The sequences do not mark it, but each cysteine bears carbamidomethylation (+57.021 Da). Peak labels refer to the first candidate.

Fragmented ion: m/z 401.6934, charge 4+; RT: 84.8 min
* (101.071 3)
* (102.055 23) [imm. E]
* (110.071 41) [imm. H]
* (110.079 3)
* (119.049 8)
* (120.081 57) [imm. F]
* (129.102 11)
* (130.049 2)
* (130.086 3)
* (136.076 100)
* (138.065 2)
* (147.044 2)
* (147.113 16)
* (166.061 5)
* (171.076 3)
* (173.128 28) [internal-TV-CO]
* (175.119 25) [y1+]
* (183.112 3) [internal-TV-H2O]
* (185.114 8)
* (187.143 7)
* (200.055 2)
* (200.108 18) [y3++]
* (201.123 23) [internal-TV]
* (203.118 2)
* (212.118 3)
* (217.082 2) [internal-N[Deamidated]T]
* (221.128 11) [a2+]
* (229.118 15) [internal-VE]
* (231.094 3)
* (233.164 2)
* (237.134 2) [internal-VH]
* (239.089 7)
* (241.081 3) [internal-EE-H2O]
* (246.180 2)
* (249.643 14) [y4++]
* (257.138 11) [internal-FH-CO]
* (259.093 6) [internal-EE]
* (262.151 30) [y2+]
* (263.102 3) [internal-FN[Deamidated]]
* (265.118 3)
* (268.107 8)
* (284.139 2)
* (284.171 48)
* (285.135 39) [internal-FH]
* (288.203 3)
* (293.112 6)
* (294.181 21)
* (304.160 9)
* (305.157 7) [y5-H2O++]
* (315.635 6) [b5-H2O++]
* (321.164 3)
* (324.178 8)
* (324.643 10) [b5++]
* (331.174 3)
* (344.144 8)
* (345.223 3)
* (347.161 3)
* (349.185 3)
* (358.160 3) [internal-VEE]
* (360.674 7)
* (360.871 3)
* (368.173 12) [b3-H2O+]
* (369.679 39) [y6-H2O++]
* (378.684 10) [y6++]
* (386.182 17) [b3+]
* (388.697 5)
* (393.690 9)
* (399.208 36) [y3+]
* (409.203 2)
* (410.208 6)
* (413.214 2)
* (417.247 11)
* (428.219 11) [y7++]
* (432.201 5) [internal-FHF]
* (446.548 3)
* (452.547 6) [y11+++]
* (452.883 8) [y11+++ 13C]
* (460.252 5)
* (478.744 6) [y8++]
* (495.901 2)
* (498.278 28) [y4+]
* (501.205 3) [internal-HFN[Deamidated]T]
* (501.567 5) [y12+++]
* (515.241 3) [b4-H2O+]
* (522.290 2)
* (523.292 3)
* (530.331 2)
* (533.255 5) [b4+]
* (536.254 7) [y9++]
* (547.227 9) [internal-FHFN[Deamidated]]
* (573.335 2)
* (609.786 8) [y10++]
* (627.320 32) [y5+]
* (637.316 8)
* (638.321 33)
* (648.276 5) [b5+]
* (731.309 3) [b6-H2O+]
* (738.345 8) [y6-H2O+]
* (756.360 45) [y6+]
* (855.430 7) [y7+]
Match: TFHFN[Deamidated]TVEEVHSR [99%]
Modifications: deamidation on N5 | Theoretical neutral mass: 1602.7427 Da | Precursor mass error: +1.1 ppm | Bond coverage: 12 of 12 | From protein: Leukocyte elastase inhibitor (SERPINB1, P30740) | Position in protein: 57-69 | Order not fixed by the main ion series: none

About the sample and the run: The sample derives from Homo sapiens. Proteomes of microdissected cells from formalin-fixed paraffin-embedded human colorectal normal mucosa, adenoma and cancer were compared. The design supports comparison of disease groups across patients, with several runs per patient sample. Recorded for this sample: material: colorectal tissue, microdissected cells (FFPE); clinical group: adenoma. The enzyme used for digestion was trypsin. These are HCD spectra.